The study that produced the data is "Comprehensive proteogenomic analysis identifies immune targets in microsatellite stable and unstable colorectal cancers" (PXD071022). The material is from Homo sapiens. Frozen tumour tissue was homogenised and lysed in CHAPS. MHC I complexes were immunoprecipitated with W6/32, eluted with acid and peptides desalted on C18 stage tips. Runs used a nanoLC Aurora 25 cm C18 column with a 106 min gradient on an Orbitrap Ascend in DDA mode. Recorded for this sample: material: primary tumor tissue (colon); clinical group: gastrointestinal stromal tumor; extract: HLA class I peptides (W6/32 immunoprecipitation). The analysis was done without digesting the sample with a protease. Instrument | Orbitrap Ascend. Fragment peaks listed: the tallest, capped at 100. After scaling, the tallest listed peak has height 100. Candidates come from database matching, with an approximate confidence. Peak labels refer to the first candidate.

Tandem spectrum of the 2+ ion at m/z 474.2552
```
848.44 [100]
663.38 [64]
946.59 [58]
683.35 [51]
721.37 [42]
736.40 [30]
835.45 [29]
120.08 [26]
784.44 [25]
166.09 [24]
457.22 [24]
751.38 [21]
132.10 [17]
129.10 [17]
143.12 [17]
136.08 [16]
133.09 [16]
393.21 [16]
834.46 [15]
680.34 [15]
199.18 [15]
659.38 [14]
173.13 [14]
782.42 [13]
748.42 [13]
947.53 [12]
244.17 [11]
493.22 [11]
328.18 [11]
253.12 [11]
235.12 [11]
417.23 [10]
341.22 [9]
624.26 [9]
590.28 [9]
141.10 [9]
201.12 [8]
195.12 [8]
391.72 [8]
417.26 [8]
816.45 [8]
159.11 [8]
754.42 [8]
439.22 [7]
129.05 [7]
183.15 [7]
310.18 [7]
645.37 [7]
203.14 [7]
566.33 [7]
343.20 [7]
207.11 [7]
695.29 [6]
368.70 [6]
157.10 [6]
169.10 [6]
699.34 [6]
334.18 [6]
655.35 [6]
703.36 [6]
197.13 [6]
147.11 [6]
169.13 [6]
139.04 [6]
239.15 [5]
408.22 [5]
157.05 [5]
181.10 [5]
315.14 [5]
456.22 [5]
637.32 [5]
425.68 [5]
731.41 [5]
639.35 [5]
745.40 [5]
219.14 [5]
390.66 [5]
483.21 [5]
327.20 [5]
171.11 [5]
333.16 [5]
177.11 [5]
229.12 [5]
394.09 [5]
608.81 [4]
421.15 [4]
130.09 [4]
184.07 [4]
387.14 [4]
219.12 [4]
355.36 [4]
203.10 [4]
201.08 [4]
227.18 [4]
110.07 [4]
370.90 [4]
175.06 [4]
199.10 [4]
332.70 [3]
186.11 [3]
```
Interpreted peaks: y1 (166.09) | y3 (334.18) | y6 (680.34) | y7 (751.38) | y8 (848.44) | b2 (197.13) | b8^2 (391.72) | y8-64 (784.44) | a2 (169.13) | imm. F (120.08)
Best hit: VPAAKM[+15.9949]PAF 0.99
PTMs: oxidation on M6
Formula: C44H70N10O11S
Backbone bonds with an ion: 5 of 8
Protein match: OTU domain-containing protein 1 (OTUD1, Q5VV17)
Position in protein: 67-75